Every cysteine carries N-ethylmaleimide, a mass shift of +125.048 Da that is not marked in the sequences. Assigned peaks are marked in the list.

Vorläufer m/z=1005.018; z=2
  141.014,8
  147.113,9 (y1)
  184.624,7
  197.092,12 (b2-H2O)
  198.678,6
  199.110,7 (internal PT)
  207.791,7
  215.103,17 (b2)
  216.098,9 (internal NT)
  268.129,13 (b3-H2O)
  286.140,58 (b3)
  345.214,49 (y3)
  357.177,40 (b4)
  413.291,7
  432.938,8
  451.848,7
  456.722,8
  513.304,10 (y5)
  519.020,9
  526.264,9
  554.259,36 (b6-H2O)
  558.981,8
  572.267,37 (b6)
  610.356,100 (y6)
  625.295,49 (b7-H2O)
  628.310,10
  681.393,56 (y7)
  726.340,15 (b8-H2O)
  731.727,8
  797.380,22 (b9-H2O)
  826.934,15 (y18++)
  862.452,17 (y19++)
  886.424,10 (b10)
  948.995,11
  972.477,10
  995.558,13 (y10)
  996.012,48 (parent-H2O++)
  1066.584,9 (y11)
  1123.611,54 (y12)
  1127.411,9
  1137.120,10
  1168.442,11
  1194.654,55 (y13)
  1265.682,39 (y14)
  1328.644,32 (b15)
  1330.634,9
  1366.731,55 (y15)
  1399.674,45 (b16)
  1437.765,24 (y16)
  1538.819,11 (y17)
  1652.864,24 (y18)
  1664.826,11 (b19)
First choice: (ac)-ATAANTATAAGAAKDAPPAPTK (confident, 99%)
Modifications: acetylation on the N-terminus; Chemical formula: C85H141N25O31; Calculated mass: 2008.0225 Da; Backbone bonds with an ion: 16 of 21; Organism: Drosophila melanogaster

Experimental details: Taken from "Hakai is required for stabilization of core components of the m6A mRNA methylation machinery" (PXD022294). The sample was taken from Drosophila melanogaster. Cleavage enzyme: trypsin. MS/MS on Q Exactive Plus, fragmentation by HCD.